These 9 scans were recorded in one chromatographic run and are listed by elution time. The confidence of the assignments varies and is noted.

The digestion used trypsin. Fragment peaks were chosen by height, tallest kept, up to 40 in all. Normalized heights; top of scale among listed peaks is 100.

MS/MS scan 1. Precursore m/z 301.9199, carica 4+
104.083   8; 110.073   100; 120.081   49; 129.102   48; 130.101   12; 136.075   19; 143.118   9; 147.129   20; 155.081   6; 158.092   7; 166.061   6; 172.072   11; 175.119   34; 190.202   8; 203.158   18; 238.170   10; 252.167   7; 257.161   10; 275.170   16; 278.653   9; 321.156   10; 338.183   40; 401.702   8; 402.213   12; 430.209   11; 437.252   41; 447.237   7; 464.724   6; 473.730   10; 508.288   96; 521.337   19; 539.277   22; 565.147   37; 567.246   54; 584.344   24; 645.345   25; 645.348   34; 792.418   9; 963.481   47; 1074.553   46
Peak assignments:
110.073 H immonium
508.288 y4
120.081 F immonium
963.481 y8
1074.553 y9-NH3
437.252 y3
338.183 y2
645.348 y5
175.119 y1
136.075 Y immonium
172.072 internal GN
473.730 y8-NH3^2+
321.156 y2-NH3
792.418 y6
447.237 internal KGNF
158.092 y1-NH3
Proposed peptide: IKGNFHAVYR
Confidence in the match: secure
Runners-up: none

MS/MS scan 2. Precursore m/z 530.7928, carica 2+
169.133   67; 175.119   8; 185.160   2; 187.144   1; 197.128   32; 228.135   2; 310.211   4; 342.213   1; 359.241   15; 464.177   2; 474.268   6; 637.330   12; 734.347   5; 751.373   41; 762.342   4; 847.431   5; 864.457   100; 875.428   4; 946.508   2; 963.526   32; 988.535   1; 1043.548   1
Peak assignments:
864.457 y7
169.133 a2
751.373 y6
963.526 y8
197.128 b2
359.241 y3
637.330 y5
175.119 y1
474.268 y4
734.347 y6-NH3
847.431 y7-NH3
310.211 b3
228.135 internal LN
464.177 internal NYDA
946.508 y8-NH3
342.213 y3-NH3
Proposed peptide: PVLNYDALR
Confidence in the match: secure
Runners-up: none

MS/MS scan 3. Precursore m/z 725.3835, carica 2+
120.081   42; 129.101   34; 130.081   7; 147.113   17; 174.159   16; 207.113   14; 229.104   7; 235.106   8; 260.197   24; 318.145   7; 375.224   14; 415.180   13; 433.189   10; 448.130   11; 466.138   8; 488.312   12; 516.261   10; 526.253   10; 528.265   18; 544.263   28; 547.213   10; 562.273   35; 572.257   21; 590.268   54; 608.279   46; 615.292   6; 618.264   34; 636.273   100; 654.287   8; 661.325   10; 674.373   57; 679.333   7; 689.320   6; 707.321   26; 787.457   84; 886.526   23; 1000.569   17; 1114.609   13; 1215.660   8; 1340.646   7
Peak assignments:
787.457 y7
674.373 y6
120.081 F immonium
260.197 y2
886.526 y8
1000.569 y9
147.113 y1
375.224 y3
207.113 a2
415.180 internal GEID
1114.609 y10
488.312 y4
547.213 b5-NH3
235.106 b2
1215.660 y11
318.145 b3-H2O
Proposed peptide: FSTNNVIGEIDIK
Confidence in the match: secure
Runners-up: none

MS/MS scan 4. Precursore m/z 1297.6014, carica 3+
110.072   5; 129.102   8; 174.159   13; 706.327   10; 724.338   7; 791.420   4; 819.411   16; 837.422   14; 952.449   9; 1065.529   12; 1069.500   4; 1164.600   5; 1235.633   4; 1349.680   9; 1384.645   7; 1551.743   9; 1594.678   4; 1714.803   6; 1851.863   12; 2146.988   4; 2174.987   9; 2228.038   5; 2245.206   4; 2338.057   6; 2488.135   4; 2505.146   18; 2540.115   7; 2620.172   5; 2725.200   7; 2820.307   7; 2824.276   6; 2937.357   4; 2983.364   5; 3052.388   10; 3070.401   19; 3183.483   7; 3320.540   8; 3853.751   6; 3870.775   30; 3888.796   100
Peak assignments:
3888.796 p
3070.401 y27
2505.146 y22
819.411 b8
837.422 y7
1065.529 y9
1851.863 y16
706.327 b7
3052.388 b28
2174.987 b20
1551.743 y14
1349.680 y12
952.449 y8
3320.540 y29
2540.115 b23
1384.645 b13
724.338 y6
2820.307 y25
2725.200 b25
3183.483 y28
2338.057 b21
1714.803 y15
2824.276 b26
1164.600 y10
2620.172 y23
2228.038 y19
110.072 H immonium
2983.364 y26
1069.500 b10
2488.135 y22-NH3
1235.633 y11
2146.988 a20
2937.357 b27
791.420 a8
Proposed peptide: GPSQAQHISYSLDGGYTFQHYSDNAVLDINSSNFR selected as M+2
Confidence in the match: secure
Runners-up: none

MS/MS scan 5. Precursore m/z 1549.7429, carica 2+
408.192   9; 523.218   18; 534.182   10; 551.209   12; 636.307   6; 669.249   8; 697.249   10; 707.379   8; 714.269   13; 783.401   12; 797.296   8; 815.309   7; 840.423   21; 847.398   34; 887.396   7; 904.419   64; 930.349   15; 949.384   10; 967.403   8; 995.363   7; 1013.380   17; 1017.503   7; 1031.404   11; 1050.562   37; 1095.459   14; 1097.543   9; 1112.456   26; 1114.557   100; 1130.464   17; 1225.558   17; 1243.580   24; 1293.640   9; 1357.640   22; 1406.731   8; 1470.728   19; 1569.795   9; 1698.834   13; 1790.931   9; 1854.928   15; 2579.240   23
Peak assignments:
1114.557 y10
904.419 y8
1050.562 y10-CH4SO
847.398 y7
1112.456 b10-H2O
1357.640 y12
840.423 y8-CH4SO
1470.728 y13
523.218 y4
1013.380 b9-H2O
1130.464 b10
1854.928 y17
930.349 b8
714.269 b6
1698.834 y15
551.209 b5
783.401 y7-CH4SO
1031.404 b9
697.249 b6-NH3
534.182 b5-NH3
1293.640 y12-CH4SO
1569.795 y14
1790.931 y17-CH4SO
408.192 y3
1406.731 y13-CH4SO
887.396 y8-NH3
1017.503 y9
636.307 y5
Proposed peptide: YSGENYTDTVIGVEVLNEPLGPNIDM[Oxidation]NK selected as M+1
Confidence in the match: secure
Runners-up: none

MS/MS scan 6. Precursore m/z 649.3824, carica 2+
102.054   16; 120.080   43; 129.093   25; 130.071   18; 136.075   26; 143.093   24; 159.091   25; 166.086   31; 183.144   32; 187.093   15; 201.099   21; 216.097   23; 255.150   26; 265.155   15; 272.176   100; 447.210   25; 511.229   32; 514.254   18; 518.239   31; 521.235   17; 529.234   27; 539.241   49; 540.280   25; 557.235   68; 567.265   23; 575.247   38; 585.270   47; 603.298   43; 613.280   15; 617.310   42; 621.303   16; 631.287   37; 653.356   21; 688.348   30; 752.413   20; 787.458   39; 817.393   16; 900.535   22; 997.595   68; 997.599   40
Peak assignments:
272.176 a2
997.595 y9
787.458 y7
159.091 W immonium
900.535 y8
Proposed peptide: WIPLDVDIVVK selected as M+1
Confidence in the match: favoured
Runners-up: none

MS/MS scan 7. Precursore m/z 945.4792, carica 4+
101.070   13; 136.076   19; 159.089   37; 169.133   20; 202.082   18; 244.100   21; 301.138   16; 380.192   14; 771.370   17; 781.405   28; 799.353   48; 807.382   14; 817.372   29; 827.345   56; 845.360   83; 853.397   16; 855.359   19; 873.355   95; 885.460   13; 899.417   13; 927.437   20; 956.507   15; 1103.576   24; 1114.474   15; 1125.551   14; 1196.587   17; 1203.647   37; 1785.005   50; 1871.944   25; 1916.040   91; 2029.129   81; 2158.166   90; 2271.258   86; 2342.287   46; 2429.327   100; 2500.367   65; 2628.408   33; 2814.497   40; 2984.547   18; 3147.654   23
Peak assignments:
2429.327 y21
1916.040 y16
2158.166 y18
2271.258 y19
2029.129 y17
2500.367 y22
1785.005 y15
2342.287 y20
2814.497 y25
159.089 W immonium
1203.647 y10
2628.408 y23
3147.654 y28
136.076 Y immonium
380.192 internal IHE
101.070 Q immonium
Proposed peptide: GSWDGQYGLGEQASALEIMNQLLIHERPPPLTEK selected as M+1
Confidence in the match: probable
Runners-up: none

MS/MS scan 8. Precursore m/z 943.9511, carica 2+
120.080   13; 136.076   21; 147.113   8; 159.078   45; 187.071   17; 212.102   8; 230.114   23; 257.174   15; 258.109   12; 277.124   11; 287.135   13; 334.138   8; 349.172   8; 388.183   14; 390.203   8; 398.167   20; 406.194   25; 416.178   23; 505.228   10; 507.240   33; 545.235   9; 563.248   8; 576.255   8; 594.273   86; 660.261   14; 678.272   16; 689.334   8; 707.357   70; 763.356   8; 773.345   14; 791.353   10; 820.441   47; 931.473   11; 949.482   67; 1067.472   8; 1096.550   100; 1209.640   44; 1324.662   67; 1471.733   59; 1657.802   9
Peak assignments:
1096.550 y10
594.273 y6
707.357 y7
949.482 y9
1324.662 y12
820.441 y8
159.078 b2
1209.640 y11
507.240 y5
406.194 y4
187.071 internal GE
388.183 y4-H2O
120.080 F immonium
931.473 y9-H2O
505.228 internal DLFE
390.203 internal LFE
147.113 y1
349.172 y3
Proposed peptide: TGCGELDLFEILSTGSDK selected as M+2
Confidence in the match: secure
Runners-up: none

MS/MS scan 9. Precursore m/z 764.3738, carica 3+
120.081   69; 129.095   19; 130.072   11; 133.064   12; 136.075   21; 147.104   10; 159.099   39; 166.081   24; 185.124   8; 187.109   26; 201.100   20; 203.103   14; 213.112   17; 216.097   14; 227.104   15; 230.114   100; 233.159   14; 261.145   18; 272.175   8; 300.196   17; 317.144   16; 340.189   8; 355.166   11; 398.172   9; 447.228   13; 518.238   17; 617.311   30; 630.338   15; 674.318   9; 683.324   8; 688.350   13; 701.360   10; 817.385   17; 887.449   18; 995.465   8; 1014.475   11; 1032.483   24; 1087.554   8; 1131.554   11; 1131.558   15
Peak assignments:
230.114 y2
120.081 F immonium
617.311 b5
187.109 internal SV
1032.483 b9
136.075 Y immonium
518.238 b4
817.385 b7
317.144 y3
216.097 internal SQ
688.350 b6
1131.554 b10
1014.475 b9-H2O
398.172 internal FYS
272.175 a2
Proposed peptide: WIM[Oxidation]AVAESQVFSVLFYSSPN
Confidence in the match: probable
Runners-up: W[Oxidation]IMAVAESQVFSVLFYSSPN (outside chance)